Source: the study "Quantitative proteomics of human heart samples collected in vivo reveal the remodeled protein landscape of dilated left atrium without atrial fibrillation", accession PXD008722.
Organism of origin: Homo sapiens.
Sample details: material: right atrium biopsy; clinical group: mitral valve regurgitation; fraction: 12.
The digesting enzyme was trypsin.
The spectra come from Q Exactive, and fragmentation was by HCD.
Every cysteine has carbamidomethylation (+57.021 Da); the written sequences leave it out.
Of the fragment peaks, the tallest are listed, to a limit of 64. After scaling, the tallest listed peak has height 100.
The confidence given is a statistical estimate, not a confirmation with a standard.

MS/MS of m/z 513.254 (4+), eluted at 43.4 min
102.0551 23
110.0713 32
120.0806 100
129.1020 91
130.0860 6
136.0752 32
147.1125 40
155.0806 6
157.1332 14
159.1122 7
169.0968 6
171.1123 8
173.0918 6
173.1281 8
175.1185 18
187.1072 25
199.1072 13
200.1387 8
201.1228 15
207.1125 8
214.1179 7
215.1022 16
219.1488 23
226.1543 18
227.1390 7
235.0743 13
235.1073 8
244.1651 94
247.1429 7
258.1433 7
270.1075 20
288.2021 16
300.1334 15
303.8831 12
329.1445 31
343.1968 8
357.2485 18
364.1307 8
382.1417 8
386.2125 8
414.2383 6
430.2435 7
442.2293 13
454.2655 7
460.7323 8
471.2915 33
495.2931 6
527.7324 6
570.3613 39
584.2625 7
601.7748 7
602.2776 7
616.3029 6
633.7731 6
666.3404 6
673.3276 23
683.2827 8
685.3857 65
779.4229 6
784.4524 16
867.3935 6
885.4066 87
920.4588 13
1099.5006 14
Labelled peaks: imm E 102.0551, imm F 120.0806, y1-H2O 129.1020, y1-NH3 130.0860, y1 147.1125, a2 207.1125, y2-H2O 226.1543, y2-NH3 227.1390, b2 235.1073, y2 244.1651, int(GPD) 270.1075, int(DVN) 329.1445, y6^2 343.1968, y3 357.2485, b3-H2O 364.1307, b3 382.1417, int(PGFK) 430.2435, int(DVNL) 442.2293, y4-NH3 454.2655, y4 471.2915, b10^2 527.7324, y5 570.3613, int(PGFKGE) 616.3029, b12^2 633.7731, b6 683.2827, y6 685.3857, y7 784.4524
Best candidate: FSM(ox)PGFKGEGPDVDVNLPK
How sure: secure
Calculated mass: 2048.9877 Da; Intensity explained: 57%; Protein: Neuroblast differentiation-associated protein AHNAK (AHNAK, Q09666); Protein's organism: Homo sapiens; Residues whose order the peaks leave open: F1-S2, P4-F6, K7-G10, P11-D12